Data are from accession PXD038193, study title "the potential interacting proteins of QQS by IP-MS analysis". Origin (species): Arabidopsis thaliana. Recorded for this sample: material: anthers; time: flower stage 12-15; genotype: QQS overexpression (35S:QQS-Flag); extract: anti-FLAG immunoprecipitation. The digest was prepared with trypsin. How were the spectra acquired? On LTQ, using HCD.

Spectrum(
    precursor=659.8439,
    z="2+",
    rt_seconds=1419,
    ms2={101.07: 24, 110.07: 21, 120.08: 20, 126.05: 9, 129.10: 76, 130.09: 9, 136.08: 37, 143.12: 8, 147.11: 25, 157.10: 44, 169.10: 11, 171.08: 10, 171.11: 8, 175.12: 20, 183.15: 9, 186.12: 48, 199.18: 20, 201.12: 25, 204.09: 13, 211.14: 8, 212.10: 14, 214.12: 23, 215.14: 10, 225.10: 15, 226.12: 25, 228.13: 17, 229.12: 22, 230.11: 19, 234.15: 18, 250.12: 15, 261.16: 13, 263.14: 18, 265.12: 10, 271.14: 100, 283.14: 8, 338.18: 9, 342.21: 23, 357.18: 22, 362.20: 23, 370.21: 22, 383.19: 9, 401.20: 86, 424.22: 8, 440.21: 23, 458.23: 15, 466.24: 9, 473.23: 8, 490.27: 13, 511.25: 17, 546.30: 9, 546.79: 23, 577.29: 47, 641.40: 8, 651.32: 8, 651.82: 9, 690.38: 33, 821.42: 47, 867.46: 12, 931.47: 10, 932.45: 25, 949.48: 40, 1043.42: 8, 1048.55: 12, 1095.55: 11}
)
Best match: GVNVQMISQGASK (prob. 99%)
Molecular formula: C54H95N17O19S
Precursor mass error: +1.6 ppm
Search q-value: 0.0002
Precursor neutral mass: 1317.673 Da
Fragment annotation:
y(1) 147.11
y(2) 234.15
y(4) 362.20
y(6) 577.29
y(7) 690.38
y(8) 821.42
y(9) 949.48
y(10) 1048.55
b(2) 157.10
b(3) 271.14
b(4) 370.21
y(1)-NH3 130.09
y(9)-H2O 931.47
y(9)-NH3 932.45
y(9)-H2O++ 466.24
a(2) 129.10
a(4) 342.21
internal VN-CO 186.12
internal IS 201.12
internal VN 214.12
internal VQ 228.13
immonium Q 101.07